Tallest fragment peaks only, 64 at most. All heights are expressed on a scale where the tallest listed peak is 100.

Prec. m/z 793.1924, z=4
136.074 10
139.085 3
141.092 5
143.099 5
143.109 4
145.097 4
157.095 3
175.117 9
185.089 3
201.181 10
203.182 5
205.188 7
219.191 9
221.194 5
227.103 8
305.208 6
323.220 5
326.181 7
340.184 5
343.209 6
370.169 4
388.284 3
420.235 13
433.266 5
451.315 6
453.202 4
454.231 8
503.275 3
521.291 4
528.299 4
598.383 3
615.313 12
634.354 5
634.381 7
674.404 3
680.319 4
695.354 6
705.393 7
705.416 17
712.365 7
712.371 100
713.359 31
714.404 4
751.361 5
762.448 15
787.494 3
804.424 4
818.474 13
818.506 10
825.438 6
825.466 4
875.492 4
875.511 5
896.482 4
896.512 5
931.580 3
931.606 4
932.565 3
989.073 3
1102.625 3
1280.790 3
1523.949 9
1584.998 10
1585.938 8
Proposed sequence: [+304.2054]-DTIALLC[+57.0215]K[+304.2054]PEPELNAAIPSANPAR - very high
Modifications: an iTRAQ 8-plex tag on the N-terminus, carbamidomethylation on C7 and an iTRAQ 8-plex tag on K8; Chemical formula: C125[13C]14H233N37[15N]2O42S; Calculated monoisotopic mass: 3168.7426 Da; Share of listed intensity explained: 49%; Backbone bonds with an ion: 15 of 23; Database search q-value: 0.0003; Protein's organism: Felis catus; Order taken from the database: C7-K8, P9-E10, P11-A15, A20-N21, P22-A23
Fragment ions:
136.074 10 ?
139.085 3 ?
141.092 5 ?
143.099 5 ?
143.109 4 ?
145.097 4 ?
157.095 3 ?
175.117 9 y1
185.089 3 ?
201.181 10 ?
203.182 5 ?
205.188 7 ?
219.191 9 ?
221.194 5 ?
227.103 8 int. PE
305.208 6 ?
323.220 5 ?
326.181 7 y3-NH3
340.184 5 ?
343.209 6 y3
370.169 4 ?
388.284 3 ?
420.235 13 b1
433.266 5 ?
451.315 6 ?
453.202 4 int. PEPE
454.231 8 int. PELN
503.275 3 b2-H2O
521.291 4 b2
528.299 4 y5
598.383 3 ?
615.313 12 y6
634.354 5 ?
634.381 7 b3
674.404 3 ?
680.319 4 ?
695.354 6 y7-NH3
705.393 7 ?
705.416 17 b4
712.365 7 ?
712.371 100 y7
713.359 31 ?
714.404 4 ?
751.361 5 ?
762.448 15 b8++
787.494 3 ?
804.424 4 ?
818.474 13 ?
818.506 10 b5
825.438 6 ?
825.466 4 y8
875.492 4 ?
875.511 5 b10++
896.482 4 y9
896.512 5 ?
931.580 3 b6
931.606 4 ?
932.565 3 ?
989.073 3 ?
1102.625 3 ?
1280.790 3 ?
1523.949 9 ?
1584.998 10 ?
1585.938 8 ?

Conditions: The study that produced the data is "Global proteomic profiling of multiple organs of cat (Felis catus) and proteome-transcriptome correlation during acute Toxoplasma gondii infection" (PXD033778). organism=Felis catus. Proteolytic enzyme: trypsin. Run on TripleTOF 5600.